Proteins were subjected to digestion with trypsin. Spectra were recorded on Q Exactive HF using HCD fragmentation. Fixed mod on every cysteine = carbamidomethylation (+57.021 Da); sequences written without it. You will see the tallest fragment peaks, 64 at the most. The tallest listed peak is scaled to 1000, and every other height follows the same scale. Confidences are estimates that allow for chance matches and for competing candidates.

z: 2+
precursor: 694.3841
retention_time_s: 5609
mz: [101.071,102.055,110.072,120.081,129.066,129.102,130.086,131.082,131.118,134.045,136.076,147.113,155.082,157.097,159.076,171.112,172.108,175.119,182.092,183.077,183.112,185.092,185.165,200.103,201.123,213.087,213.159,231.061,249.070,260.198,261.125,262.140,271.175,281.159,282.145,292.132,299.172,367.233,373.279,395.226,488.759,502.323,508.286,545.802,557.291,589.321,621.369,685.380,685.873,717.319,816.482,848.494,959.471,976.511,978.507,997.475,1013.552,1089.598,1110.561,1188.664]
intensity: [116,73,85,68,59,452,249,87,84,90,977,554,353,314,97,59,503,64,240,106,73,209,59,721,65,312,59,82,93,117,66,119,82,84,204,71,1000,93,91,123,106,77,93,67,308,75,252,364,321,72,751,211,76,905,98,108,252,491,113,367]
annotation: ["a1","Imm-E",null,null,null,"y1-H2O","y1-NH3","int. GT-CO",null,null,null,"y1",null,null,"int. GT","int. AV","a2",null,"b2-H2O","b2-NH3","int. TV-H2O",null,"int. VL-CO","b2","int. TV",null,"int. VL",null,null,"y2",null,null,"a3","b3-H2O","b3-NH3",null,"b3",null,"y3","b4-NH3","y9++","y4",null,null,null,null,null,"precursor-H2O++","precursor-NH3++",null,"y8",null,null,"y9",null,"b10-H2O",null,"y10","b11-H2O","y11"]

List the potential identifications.
- QAVLCGGTVELIK [very high]